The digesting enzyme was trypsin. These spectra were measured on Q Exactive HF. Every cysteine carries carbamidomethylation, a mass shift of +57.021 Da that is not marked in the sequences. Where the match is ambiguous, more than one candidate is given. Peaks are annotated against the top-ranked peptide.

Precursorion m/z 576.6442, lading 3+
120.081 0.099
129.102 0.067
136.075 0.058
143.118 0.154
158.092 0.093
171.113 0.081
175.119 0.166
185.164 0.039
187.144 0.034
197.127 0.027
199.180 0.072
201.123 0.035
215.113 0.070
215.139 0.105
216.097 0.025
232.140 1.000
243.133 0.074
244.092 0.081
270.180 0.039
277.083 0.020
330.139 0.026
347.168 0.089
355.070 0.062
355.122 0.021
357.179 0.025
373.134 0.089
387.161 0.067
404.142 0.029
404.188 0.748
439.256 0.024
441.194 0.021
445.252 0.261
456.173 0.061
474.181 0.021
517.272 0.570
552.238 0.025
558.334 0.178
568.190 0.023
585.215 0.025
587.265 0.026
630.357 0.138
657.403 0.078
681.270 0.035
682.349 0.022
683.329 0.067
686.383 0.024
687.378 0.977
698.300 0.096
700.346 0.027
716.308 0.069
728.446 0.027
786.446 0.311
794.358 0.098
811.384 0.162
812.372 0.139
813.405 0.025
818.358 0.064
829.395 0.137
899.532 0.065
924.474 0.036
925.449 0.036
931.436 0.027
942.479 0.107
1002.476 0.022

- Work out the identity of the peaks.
  175.119 y(1), 232.140 y(2), 347.168 y(3), 404.188 y(4), 517.272 y(5), 630.357 y(6), 687.378 y(7), 786.446 y(8), 899.532 y(9), 686.383 y(13)(2+), 243.133 b(2), 357.179 b(3), 716.308 b(6), 829.395 b(7), 942.479 b(8), 158.092 y(1)-NH3, 215.113 y(2)-NH3, 330.139 y(3)-NH3, 387.161 y(4)-NH3, 698.300 b(6)-H2O, 811.384 b(7)-H2O, 812.372 b(7)-NH3, 924.474 b(8)-H2O, 925.449 b(8)-NH3, 215.139 a(2), 143.118 int GI-CO, 171.113 int GI, 216.097 int EN-CO, 244.092 int EN, 270.180 int LVG, 355.122 int ENE-H2O, 373.134 int ENE, 474.181 int NEET

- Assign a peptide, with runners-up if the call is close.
  LENEETLLVGILGN[Deamidated]GR, probability 99%

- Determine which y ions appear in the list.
  y1, y2, y3, y4, y5, y6, y7, y8, y9 and y13.